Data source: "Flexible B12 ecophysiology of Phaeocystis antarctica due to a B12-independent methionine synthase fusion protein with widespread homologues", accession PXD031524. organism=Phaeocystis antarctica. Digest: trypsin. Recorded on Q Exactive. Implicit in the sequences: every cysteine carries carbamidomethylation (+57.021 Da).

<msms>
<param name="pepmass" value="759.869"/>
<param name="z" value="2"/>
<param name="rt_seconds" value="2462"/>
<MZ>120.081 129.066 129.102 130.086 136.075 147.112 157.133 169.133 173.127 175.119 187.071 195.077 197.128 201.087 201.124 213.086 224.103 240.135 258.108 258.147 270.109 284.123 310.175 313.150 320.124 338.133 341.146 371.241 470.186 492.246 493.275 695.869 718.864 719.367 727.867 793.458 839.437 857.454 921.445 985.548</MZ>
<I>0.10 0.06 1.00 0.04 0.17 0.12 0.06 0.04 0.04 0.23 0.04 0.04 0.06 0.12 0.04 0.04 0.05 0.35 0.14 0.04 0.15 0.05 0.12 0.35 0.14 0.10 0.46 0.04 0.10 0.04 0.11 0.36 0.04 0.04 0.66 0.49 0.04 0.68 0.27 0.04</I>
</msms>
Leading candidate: [Gln->pyro-Glu]-QTGAEKPLM[Oxidation]EIM[Oxidation]R (very strong, 99%)
Backbone bonds with an ion: 6 of 12; Precursor neutral mass: 1517.723 Da; Order taken from the database: Q1-T2, P7-M12
Matched peaks: 857.454: y7-64, 727.867: prec-64(2+), 341.146: b4, 313.150: a4, 921.445: y7, 175.119: y1, 270.109: b3, 470.186: b5, 213.086: b2, 985.548: y8-64, 371.241: y3-64, 195.077: b2-18